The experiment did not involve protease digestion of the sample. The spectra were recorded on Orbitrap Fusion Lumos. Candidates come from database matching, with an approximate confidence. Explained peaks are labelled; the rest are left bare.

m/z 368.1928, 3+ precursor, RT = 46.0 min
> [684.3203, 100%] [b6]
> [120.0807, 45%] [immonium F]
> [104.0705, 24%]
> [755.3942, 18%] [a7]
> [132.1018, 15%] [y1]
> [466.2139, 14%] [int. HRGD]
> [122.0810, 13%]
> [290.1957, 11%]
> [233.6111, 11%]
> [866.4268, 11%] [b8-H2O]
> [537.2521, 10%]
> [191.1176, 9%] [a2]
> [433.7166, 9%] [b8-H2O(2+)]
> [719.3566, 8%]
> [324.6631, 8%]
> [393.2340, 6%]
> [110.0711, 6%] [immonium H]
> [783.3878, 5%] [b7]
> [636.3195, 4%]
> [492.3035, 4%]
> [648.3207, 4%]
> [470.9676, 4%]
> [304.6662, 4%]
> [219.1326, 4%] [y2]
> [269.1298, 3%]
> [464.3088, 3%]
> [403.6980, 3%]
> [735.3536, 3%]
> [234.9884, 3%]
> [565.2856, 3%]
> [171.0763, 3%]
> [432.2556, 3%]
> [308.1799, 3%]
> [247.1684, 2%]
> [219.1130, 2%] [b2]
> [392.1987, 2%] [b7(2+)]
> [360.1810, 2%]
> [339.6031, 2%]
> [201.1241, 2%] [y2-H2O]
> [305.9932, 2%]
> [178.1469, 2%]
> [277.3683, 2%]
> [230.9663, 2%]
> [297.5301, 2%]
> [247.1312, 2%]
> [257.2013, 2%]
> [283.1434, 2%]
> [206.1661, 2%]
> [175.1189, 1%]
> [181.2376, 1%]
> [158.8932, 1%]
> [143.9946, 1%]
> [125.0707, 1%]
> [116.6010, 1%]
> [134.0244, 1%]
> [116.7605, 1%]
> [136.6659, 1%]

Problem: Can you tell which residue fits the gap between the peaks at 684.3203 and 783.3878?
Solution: Measured gap 99.0675 versus residue mass 99.0684: a match to valine (V).

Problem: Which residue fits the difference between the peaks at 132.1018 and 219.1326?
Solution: They sit 87.0308 apart, and that matches serine (S) (residue mass 87.0320).

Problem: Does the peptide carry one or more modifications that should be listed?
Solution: The answer is no.

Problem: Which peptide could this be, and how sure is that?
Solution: FAHRGDVTSL [0.99]

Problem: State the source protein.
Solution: Sterol regulatory element-binding protein cleavage-activating protein (SCAP, Q12770), residues 1157 to 1166.

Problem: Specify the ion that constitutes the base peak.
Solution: m/z 684.3203 is labelled b6, which refers to the first 6 residues (FAHRGD), charge 1+.

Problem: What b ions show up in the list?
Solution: b2, b6 and b7.

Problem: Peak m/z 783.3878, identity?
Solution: m/z 783.3878 = b7; the first 7 residues (FAHRGDV), charge 1+.